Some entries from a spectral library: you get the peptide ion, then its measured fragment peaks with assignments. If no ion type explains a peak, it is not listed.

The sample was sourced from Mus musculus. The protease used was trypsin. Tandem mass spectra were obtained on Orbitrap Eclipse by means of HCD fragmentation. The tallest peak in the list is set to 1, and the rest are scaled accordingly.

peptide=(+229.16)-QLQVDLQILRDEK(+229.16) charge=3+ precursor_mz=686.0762
230.170	1.00 [cleaved tag],
813.466	0.66 [b_5],
622.382	0.62 [y_8++],
358.229	0.47 [b_1],
599.371	0.32 [b_3],
376.276	0.29 [y_1],
505.318	0.25 [y_2],
849.995	0.24 [y_12++],
471.313	0.24 [b_2],
620.345	0.20 [y_3],
330.234	0.19 [a_1],
1054.608	0.18 [b_7],
872.503	0.16 [y_5-NH3],
242.150	0.15 [int(LQ)],
926.549	0.14 [b_6],
759.419	0.13 [y_4-NH3],
698.440	0.10 [b_4],
776.453	0.09 [y_4],
985.587	0.09 [y_6-NH3],
793.458	0.07 [y_11++],
1243.755	0.07 [y_8],
1358.781	0.07 [y_9]
Chance of being right: 0.99

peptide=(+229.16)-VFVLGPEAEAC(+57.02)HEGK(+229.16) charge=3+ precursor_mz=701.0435
230.170	1.00 [cleaved tag],
745.480	0.52 [b_5],
575.375	0.51 [b_3],
433.297	0.50 [y_2],
562.339	0.40 [y_3],
476.307	0.38 [b_2],
688.459	0.36 [b_4],
110.071	0.33 [Imm-H],
376.276	0.29 [y_1],
227.102	0.27 [int(PE)],
329.238	0.25 [b_1],
699.398	0.22 [y_4],
301.244	0.15 [a_1],
350.203	0.12 [y_4++],
859.428	0.11 [y_5],
971.575	0.11 [b_7],
930.465	0.09 [y_6],
547.380	0.09 [a_3],
1171.648	0.09 [b_9],
199.108	0.08 [int(PE-CO)],
120.081	0.08 [Imm-F],
284.124	0.08 [int(GPE)],
133.043	0.08 [Imm-C(cam)]
Chance of being right: 0.99

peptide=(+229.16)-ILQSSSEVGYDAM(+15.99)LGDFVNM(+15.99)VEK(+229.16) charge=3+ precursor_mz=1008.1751
230.170	1.00 [cleaved tag],
974.534	0.91 [b_7],
376.275	0.70 [y_1],
505.318	0.53 [y_2],
801.466	0.43 [y_5-CH4SO],
1073.603	0.38 [b_8],
1130.623	0.35 [b_9],
584.396	0.34 [b_3],
343.254	0.34 [b_1],
604.386	0.31 [y_3],
136.076	0.27 [Imm-Y],
120.081	0.25 [Imm-F],
456.338	0.24 [b_2],
1408.711	0.22 [b_11],
758.460	0.21 [b_5],
1219.649	0.21 [y_9-CH4SO],
687.423	0.21 [y_4-CH4SO],
946.539	0.21 [a_7],
845.492	0.20 [b_6],
671.428	0.19 [b_4],
900.533	0.18 [y_6-CH4SO],
315.259	0.17 [a_1],
956.524	0.15 [b_7-H2O],
865.464	0.14 [y_5],
336.119	0.12 [int(GYD)],
827.481	0.12 [b_6-H2O],
1047.603	0.12 [y_7-CH4SO],
740.450	0.09 [b_5-H2O],
286.139	0.09 [int(EVG)],
279.097	0.09 [int(YD)],
1479.749	0.09 [b_12],
334.106	0.09 [int(DAM(+15.99))]
Chance of being right: 0.99

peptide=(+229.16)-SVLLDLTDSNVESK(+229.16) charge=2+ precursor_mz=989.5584
230.170	1.00 [cleaved tag],
317.202	0.31 [b_1],
416.270	0.29 [b_2],
757.465	0.24 [b_5],
529.354	0.23 [b_3],
376.275	0.23 [y_1],
463.307	0.17 [y_2],
388.275	0.16 [a_2],
289.207	0.10 [a_1],
592.350	0.10 [y_3],
642.438	0.07 [b_4],
501.359	0.06 [a_3],
893.495	0.06 [y_6 isotope],
892.492	0.06 [y_6],
398.260	0.04 [b_2-H2O]
Chance of being right: 0.99

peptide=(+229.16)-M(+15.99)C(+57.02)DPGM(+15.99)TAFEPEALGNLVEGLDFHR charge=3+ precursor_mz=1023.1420
588.265	1.00 [b_3-CH4SO],
652.263	0.89 [b_3],
459.246	0.73 [y_3],
806.338	0.57 [b_5],
227.103	0.54 [int(EP)],
298.140	0.51 [int(PEA)],
175.119	0.39 [y_1],
120.081	0.39 [Imm-F],
1257.641	0.33 [y_11 isotope],
744.379	0.32 [y_6],
1256.638	0.30 [y_11],
230.170	0.28 [cleaved tag],
1667.856	0.27 [y_15 isotope],
972.490	0.25 [y_8],
199.108	0.25 [int(EP-CO)],
873.421	0.23 [y_7],
742.339	0.19 [b_5-CH4SO],
1666.853	0.16 [y_15],
110.071	0.15 [Imm-H],
1441.762	0.13 [y_13 isotope],
295.151	0.12 [y_2-NH3],
312.178	0.12 [y_2],
285.156	0.12 [int(LGN)],
1061.460	0.11 [b_8-CH4SO],
277.118	0.11 [int(FE)],
285.135	0.11 [int(FH)],
1440.758	0.10 [y_13],
1085.574	0.10 [y_9],
574.274	0.10 [y_4],
953.373	0.10 [b_6]
Chance of being right: 0.99